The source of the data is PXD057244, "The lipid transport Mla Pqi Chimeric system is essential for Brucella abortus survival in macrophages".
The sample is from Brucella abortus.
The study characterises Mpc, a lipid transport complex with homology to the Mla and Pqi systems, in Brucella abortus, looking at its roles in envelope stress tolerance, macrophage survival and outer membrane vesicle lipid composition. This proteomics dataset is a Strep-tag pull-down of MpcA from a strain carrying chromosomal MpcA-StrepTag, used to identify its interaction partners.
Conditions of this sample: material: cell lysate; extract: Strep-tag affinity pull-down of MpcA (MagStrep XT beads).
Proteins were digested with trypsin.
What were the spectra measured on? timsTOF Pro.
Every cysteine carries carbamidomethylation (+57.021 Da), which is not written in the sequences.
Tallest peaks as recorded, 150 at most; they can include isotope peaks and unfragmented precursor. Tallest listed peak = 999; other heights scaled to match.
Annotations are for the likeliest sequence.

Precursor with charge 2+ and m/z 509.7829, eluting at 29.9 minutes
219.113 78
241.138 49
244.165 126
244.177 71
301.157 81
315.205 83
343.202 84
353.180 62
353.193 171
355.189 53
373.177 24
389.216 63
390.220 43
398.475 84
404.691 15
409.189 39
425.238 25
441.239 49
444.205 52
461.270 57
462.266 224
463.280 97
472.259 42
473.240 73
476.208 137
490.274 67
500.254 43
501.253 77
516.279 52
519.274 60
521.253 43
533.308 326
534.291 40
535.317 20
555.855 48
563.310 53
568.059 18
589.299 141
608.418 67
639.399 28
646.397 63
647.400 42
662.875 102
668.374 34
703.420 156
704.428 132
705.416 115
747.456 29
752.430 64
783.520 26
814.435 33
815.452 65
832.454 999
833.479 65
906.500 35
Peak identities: y2 +PK 244.165; y3 +A 315.205; y4 +F 462.266; y5 +A 533.308; y6 +I 646.397; y7 +G 703.420; y8 +E 832.454; b4 373.177; y5-NH3 516.279; y8-H2O 814.435; internal-AF 219.113; internal-GIAF 389.216; y6 isotope 647.400; y7 isotope 704.428
Candidates, best first:
- SVEGIAFAPK	99%
Monoisotopic mass: 1017.5495 Da; Error: +1.7 ppm; Share of listed intensity explained: 49%; Cleavages seen: 7 of 9; Organism: Brucella abortus; Neutral mass: 1017.551 Da; Stretches of unproven order: S1-V2, P9-K10